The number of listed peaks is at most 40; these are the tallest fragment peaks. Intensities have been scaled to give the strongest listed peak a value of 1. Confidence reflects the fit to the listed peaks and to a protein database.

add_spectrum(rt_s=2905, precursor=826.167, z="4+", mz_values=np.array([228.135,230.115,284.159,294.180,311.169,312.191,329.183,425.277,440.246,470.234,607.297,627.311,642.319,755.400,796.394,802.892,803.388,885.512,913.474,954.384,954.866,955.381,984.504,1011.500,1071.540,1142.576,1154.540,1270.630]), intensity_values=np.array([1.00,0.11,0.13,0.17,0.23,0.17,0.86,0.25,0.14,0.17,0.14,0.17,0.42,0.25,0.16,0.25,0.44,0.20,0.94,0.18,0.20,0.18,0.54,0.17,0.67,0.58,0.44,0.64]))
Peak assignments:
mz,ion
470.234,y4
642.319,y6 +TA
755.400,y7 +L
913.474,y9 +SA
984.504,y10 +A
1071.540,y11 +S
1142.576,y12 +A
1270.630,y14 +GA
228.135,b3 +GAV
329.183,b4 +T
627.311,y14-NH3 2+
311.169,b4-H2O
230.115,internal AAS
294.180,internal PTL-H2O
312.191,internal PTL
425.277,internal PTLL
Best candidate: GAVTPTLLLEPHMANTGGGDVGAASASALTAHEGK
Probability correct: 90%
Molecular formula: C140H229N41O49S
Protein: Glucoamylase (CCNA_02365, A0A0H3C8W2)
Position in protein: 158-192
Protein's organism: Caulobacter vibrioides
Precursor neutral mass: 3300.639 Da

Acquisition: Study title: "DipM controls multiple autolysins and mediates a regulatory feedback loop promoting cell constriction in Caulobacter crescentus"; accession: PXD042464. Species: Caulobacter vibrioides. Sample details: strain: NA1000 derivative; material: cells; extract: anti-FLAG co-immunoprecipitation after formaldehyde crosslinking. For digestion, trypsin was used. Mass spectrometer: Q Exactive Plus. Fragmentation method: HCD.